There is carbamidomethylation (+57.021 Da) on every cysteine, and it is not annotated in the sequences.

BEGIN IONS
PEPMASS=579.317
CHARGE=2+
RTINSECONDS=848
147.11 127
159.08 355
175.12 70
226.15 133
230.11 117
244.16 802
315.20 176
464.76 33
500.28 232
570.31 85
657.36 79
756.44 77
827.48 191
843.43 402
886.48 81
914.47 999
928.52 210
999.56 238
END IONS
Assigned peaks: y1 (147.11) | b2 (159.08) | y2-H2O (226.15) | b3 (230.11) | y2 (244.16) | y3 (315.20) | y9++ (464.76) | y10++ (500.28) | parent-H2O++ (570.31) | b7 (657.36) | y7 (756.44) | y8 (827.48) | b9 (843.43) | a10 (886.48) | b10 (914.47) | y9 (928.52) | y10 (999.56)
Top hit: SAATAVRGEAPK (0.99)
Modified residues: none | Elemental formula: C48H84N16O17 | Theoretical neutral mass: 1156.6200 Da | Explained intensity: 98% | Order not fixed by the main ion series: S1-A2, V6-R7, G8-E9

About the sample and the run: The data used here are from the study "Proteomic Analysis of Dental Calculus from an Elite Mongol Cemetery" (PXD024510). Sample details: organism: Homo sapiens; material: dental calculus (archaeological); extract: SP3 protein extraction, trypsin digest. The digesting enzyme was trypsin. Note that the instrument was Q Exactive.